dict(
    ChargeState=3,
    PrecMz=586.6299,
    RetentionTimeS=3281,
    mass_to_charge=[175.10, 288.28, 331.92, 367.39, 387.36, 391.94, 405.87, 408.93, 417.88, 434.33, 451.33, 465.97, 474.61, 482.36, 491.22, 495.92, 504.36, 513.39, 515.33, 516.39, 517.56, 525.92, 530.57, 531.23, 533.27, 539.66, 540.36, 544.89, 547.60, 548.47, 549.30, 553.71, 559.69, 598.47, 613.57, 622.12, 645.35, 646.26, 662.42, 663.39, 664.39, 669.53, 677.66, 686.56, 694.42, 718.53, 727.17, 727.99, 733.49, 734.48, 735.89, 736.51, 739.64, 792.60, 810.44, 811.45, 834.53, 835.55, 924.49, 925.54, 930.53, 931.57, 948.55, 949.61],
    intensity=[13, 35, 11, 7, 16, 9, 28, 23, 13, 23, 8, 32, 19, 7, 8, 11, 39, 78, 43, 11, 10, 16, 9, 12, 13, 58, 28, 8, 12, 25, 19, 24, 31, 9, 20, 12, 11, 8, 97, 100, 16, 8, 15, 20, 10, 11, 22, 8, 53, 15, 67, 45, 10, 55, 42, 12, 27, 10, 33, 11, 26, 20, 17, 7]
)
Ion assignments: {"175.10": "y1 +R", "288.28": "y2 +L", "387.36": "y3 +V", "515.33": "y4 +Q", "662.42": "y5 +M(+15.99)", "331.92": "y5^2+", "733.49": "y6 +A", "367.39": "y6^2+", "834.53": "y7 +T", "417.88": "y7^2+", "948.55": "y8 +N", "548.47": "y9^2+ +F", "434.33": "b1 +(+304.21)-E", "663.39": "b3 +DN", "810.44": "b4 +F", "924.49": "b5 +N", "513.39": "b6^2+ +T", "686.56": "b9^2+ +AM(+15.99)Q", "735.89": "b10^2+ +V", "792.60": "b11^2+ +L", "504.36": "b6-H2O^2+", "613.57": "b8-H2O^2+", "645.35": "b3-H2O or y5-NH3", "516.39": "y4 13C", "664.39": "b3 13C", "734.48": "y6 13C", "811.45": "b4 13C", "835.55": "y7 13C", "925.54": "b5 13C", "949.61": "y8 13C"}
Putative peptide: (+304.21)-EDNFNTAM(+15.99)QVLR 99%
Theoretical neutral mass: 1756.8721 Da; Mass error: -2.4 ppm; Matched intensity: 61%; Protein: Exosome RNA helicase MTR4 (Mtrex, A0A8I5ZXU0); Location: 340-351; Measured neutral mass: 1756.868 Da

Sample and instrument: Derived from Rattus rattus. Peptides were generated by digestion with trypsin. Acquired on LTQ Orbitrap Velos with CID. Expect fragment mass errors of up to 0.5 m/z.